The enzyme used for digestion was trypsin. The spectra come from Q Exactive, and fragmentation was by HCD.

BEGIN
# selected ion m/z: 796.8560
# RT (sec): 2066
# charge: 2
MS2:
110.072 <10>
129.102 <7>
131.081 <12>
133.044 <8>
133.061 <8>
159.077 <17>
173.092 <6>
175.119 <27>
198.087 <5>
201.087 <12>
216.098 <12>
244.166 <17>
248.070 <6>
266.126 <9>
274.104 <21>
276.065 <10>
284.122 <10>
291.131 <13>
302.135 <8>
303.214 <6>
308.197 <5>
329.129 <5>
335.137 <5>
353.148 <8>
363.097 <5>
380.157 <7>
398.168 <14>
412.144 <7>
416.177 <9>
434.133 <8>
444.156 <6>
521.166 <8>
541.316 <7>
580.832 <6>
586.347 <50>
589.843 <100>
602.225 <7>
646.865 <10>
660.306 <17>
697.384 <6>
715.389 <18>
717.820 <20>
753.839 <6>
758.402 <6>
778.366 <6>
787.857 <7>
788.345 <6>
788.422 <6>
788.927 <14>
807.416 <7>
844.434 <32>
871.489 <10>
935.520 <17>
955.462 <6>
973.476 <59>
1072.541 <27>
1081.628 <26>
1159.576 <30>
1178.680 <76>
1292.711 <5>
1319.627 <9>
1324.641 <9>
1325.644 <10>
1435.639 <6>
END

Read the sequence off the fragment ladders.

The precursor appears at m/z 796.8560 with charge 2+; its neutral mass is 1591.697 Da.

Here is the y series, read from the C-terminus and starting from water plus a proton (19.018):
y1 175.119: +156.101 = R
y2 303.214: +128.095 = K
y4 586.347: +283.133 = tentatively P + W, order unknown
y5 715.389: +129.042 = E
y6 844.434: +129.045 = E
y7 973.476: +129.042 = E
y8 1072.541: +99.065 = V
y9 1159.576: +87.035 = S
From the final y ion to the whole peptide (MH+): 433.13 = a gap of unknown composition

b ions, from the N-terminus, starting at a proton (1.007):
b2 159.077: +158.070 = tentatively A + S, or G + T, order unknown
b3 274.104: +115.027 = D
b4 434.133: +160.029 = C(+57.02)
b5 521.166: +87.033 = S

Putting the steps together: [158.070 Da]DC[Carbamidomethyl]SVEEE[283.133 Da]KR. This is not a full sequence.

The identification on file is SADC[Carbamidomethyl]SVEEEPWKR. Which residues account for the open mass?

SA accounts for the 158.070 gap (calc. 158.069).
PW accounts for the 283.133 gap (calc. 283.132).
Calculated mass 1591.694 Da; observed 1591.697 Da.

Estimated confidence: high
Explained peaks:
y7+: 973.476
y4+: 586.347
y6+: 844.434
y9+: 1159.576
y1+: 175.119
y8+: 1072.541
b3+: 274.104
y11++: 717.820
y5+: 715.389
y10++: 660.306
b2+: 159.077
a2+: 131.081
internal DC[Carbamidomethyl]: 276.065
imm(C(cam)): 133.044
b5+: 521.166
b4+: 434.133
precursor-H2O++: 787.857
b6-H2O+: 602.225
y2+: 303.214
internal C[Carbamidomethyl]S: 248.070
y5-H2O+: 697.384
precursor-NH3++: 788.345
y7-H2O+: 955.462
internal DC[Carbamidomethyl]S: 363.097
Apparently also in the isolation window: EATNPPIIQEEKPK/2 at m/z 797.43, with b2+ 201.087, y2+ 244.166, b3+ 302.135, b4+ 416.177, y6+ 758.402, y7+ 871.489, y9+ 1081.628, y10+ 1178.680